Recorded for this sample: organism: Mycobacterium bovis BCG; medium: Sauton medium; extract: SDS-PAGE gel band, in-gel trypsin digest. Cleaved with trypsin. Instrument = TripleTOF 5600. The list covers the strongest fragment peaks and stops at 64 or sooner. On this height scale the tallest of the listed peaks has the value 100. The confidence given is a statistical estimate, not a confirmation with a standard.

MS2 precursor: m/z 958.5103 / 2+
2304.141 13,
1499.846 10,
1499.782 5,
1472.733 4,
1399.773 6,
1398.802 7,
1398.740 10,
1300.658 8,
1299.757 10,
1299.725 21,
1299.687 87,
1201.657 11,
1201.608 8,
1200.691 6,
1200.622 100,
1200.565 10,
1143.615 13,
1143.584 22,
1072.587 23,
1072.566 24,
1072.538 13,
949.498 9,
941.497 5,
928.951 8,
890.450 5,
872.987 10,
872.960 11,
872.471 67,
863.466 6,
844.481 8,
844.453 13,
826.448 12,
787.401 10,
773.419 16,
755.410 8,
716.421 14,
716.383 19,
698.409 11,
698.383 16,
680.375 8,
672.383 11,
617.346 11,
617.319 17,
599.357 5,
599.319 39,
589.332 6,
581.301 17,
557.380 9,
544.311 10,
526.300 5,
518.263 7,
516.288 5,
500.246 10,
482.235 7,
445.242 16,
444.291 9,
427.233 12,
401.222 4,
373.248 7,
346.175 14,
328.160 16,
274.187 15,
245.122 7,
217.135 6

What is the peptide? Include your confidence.
TAPFTVVGADPTSDIAVVR
Assignment confidence: 98%

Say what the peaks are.
274.187 -> y(2) | 346.175 -> PFT internal | 373.248 -> y(3) | 444.291 -> y(4) | 445.242 -> PFTV internal | 500.246 -> b(5)-H2O | 518.263 -> b(5) | 544.311 -> PFTVV internal | 557.380 -> y(5) | 589.332 -> a(6) | 599.319 -> b(6)-H2O | 617.319 -> b(6) | 698.383 -> b(7)-H2O | 755.410 -> b(8)-H2O | 773.419 -> b(8) | 826.448 -> b(9)-H2O | 844.453 -> b(9) | 863.466 -> y(17)-H2O²⁺ | 872.471 -> y(17)²⁺ | 949.498 -> p-H2O²⁺ | 1072.566 -> y(10) | 1143.615 -> y(11) | 1200.622 -> y(12) | 1299.687 -> y(13) | 1398.740 -> y(14) | 1472.733 -> b(15) | 1499.782 -> y(15)

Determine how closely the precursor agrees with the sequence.
The deviation from the calculated m/z of 958.5098 is +0.5 ppm.

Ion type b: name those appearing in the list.
b5, b6, b8, b9 and b15.